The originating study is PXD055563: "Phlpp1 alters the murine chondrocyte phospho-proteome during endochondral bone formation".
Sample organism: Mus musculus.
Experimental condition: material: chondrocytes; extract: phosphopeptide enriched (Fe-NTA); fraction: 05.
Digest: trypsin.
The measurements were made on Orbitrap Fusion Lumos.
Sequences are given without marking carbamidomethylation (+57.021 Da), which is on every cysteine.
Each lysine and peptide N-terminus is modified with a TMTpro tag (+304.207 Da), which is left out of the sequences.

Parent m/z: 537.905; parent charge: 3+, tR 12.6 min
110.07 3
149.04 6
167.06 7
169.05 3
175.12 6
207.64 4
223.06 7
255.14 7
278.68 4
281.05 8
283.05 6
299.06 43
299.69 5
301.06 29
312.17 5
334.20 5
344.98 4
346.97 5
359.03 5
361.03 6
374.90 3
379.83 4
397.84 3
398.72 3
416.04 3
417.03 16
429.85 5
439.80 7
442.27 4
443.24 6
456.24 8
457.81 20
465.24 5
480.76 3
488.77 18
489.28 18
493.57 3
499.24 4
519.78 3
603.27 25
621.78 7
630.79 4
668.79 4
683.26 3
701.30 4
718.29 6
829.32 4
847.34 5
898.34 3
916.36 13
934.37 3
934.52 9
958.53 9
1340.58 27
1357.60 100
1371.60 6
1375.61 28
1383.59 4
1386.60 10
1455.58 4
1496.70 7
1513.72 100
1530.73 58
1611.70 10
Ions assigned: 110.07 (immonium H); 175.12 (y1); 255.14 (y2-NH3); 299.69 (b2(2+)); 312.17 (y3-NH3); 334.20 (b3-H3PO4(2+)); 398.72 (b4-H3PO4(2+)); 442.27 (b1); 443.24 (y5); 456.24 (b5-H3PO4(2+)); 603.27 (y6); 621.78 (b9-H3PO4(2+)); 718.29 (y7); 829.32 (y8-H2O); 847.34 (y8); 916.36 (y9-H3PO4); 1611.70 (p)
Putative peptide: HRS[+79.9663]EDCGGGPR, probability 0.90
Modifications: phosphorylation on S3 | Chemical formula: C54[13C]7H100N21[15N]2O24PS | Intensity explained: 16% | Observed mass: 1610.693 Da | Residues whose order the peaks leave open: G7-P10